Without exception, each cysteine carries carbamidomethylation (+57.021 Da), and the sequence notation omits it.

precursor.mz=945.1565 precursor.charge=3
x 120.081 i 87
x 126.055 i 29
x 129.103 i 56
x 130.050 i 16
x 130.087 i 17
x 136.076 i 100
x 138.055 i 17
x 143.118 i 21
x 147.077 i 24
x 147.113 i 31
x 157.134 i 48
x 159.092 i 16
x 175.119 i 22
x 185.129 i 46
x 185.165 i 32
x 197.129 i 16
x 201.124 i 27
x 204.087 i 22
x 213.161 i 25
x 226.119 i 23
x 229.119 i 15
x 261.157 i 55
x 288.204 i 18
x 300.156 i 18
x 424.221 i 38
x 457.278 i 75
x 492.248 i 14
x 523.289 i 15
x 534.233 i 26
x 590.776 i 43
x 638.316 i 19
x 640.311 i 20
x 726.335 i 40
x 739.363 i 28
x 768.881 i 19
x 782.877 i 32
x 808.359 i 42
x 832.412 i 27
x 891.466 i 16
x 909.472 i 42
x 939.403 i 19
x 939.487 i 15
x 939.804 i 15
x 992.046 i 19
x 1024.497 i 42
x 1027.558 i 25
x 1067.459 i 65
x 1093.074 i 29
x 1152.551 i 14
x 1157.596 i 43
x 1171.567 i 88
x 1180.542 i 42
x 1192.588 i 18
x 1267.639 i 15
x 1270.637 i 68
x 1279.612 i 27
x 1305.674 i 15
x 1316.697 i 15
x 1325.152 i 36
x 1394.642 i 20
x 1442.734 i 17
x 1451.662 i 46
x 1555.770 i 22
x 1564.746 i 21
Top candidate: IADGYEMAAALALTHLDSVSEAFPVNK
Est. probability: 0.99
Monoisotopic mass: 2832.4004 Da | Error: +16.7 ppm | Bond coverage: 12 of 26 | Precursor neutral mass: 2832.448 Da | Residues whose order the peaks leave open: I1-A2, G4-Y5, A8-T14, D17-V19, S20-F23, P24-V25
Marked peaks: 147.113 = y1+, 261.157 = y2+, 457.278 = y4+, 891.466 = y8+, 1192.588 = y11+, 1305.674 = y12+, 1442.734 = y13+, 1027.558 = y20++, 1093.074 = y21++, 1157.596 = y22++, 1267.639 = y24++, 1325.152 = y25++, 185.129 = b2+, 300.156 = b3+, 129.103 = y1-H2O+, 130.087 = y1-NH3+, 157.134 = a2+, 120.081 = immonium F, 136.076 = immonium Y
Likely co-fragmented peptide: RGETSYGGMQLVDGIVFDGLTDVYNK (3+), giving 424.221 = y3+, 523.289 = y4+, 638.316 = y5+, 739.363 = y6+, 808.359 = b8+, 909.472 = y8+, 939.403 = b9+, 1024.497 = y9+, 1067.459 = b10+, 1171.567 = y10+, 1180.542 = b11+, 1270.637 = y11+, 1279.612 = b12+, 1394.642 = b13+, 1451.662 = b14+, 1555.770 = y14+, 1564.746 = b15+

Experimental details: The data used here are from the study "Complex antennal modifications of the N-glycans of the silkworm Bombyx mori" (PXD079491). Origin (species): Bombyx mori. The sample: extract: HILIC glycopeptide enrichment, trypsin in-solution digest. Peptides were generated by digestion with trypsin. Instrument used: Q Exactive HF. Fragmentation used: HCD.